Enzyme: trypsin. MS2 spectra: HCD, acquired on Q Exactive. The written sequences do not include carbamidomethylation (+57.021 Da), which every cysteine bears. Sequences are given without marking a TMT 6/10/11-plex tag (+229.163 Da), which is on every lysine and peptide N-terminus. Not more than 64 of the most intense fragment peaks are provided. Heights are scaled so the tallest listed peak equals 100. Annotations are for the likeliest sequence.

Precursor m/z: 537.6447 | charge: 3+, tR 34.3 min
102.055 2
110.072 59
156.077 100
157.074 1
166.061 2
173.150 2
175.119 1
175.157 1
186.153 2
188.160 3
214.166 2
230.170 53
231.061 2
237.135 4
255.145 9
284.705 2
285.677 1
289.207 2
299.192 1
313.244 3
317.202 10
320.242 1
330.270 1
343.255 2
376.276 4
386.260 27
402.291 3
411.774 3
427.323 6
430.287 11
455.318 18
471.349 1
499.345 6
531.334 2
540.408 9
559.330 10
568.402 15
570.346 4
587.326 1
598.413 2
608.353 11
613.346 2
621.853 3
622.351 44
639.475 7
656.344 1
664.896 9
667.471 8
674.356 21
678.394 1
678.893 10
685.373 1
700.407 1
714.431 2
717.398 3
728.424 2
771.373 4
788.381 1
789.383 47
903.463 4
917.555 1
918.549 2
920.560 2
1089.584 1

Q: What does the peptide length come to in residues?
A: Length: 10 residues.

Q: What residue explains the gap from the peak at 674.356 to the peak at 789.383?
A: The interval measures 115.027 and matches aspartate (D), residue mass 115.027.

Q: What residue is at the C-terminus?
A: Histidine, i.e. H.

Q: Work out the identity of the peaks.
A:
156.077  y1 +H
255.145  y2 +V
411.774  y5 2+ +PKL
317.202  b1 +S
430.287  b2 +L
559.330  b3 +E
674.356  b4 +D
789.383  b5 +D
622.351  b7 2+ +PK
678.893  b8 2+ +L
728.424  b9 2+ +V
237.135  y2-H2O
656.344  b4-H2O
771.373  b5-H2O
613.346  b7-H2O 2+
289.207  a1
402.291  a2
531.334  a3
231.061  int DD
427.323  int PK-CO
455.318  int PK
471.349  int KL
568.402  int PKL
570.346  int DPK
667.471  int PKLV
685.373  int DDPK
102.055  E immonium
110.072  H immonium
230.170  tag ion

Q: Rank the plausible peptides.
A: SLEDDPKLVH
Confidence in the match: confident

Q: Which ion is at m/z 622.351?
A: The ion b7 2+ gives the peak at m/z 622.351; it corresponds to the first 7 residues (SLEDDPK), charge 2+.

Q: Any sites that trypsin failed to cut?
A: Total missed: 1 (after K7).

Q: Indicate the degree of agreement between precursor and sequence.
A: Expected m/z 537.6433; deviation +2.6 ppm.

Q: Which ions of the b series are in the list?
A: b1, b2, b3, b4, b5, b7, b8 and b9.